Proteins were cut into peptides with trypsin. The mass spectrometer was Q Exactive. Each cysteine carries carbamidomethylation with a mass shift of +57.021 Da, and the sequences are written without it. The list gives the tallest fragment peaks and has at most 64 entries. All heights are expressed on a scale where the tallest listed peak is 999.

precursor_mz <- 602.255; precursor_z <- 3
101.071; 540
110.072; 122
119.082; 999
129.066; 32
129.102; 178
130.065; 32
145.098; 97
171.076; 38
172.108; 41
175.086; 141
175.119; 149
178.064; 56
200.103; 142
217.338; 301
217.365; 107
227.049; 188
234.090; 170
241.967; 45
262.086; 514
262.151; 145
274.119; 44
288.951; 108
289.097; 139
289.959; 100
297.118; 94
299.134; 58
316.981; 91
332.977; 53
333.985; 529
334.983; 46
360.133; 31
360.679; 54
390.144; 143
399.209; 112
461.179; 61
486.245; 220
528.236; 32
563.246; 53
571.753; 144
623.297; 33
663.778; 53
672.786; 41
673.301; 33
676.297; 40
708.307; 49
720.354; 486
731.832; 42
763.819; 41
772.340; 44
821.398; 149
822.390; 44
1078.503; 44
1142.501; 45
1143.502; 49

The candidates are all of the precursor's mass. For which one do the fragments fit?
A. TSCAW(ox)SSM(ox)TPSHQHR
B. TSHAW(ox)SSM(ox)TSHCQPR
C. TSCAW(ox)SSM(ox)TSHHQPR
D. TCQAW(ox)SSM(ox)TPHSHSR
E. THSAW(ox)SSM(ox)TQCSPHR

Pick D, TCQAW(ox)SSM(ox)TPHSHSR. Matches (b and y ions) = 1 for A, 1 for B, 1 for C, 17 for D and 1 for E.

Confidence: 0.90
Labelled peaks: immonium Q at 101.071 | b2 at 262.086 | y6 at 720.354 | y4 at 486.245 | a2 at 234.090 | y7 at 821.398 | y1 at 175.119 | y2 at 262.151 | y10++ at 571.753 | b3 at 390.144 | immonium H at 110.072 | y3 at 399.209 | b4 at 461.179 | y6++ at 360.679 | y11-H2O++ at 663.778 | y10-NH3++ at 563.246 | y12++ at 708.307 | y10 iso1 at 1143.502 | y10 at 1142.501 | y10-CH4SO at 1078.503 | y13++ at 772.340 | y13-NH3++ at 763.819 | y11++ at 672.786 | y5 at 623.297 | y9++ at 528.236 | internal CQA at 360.133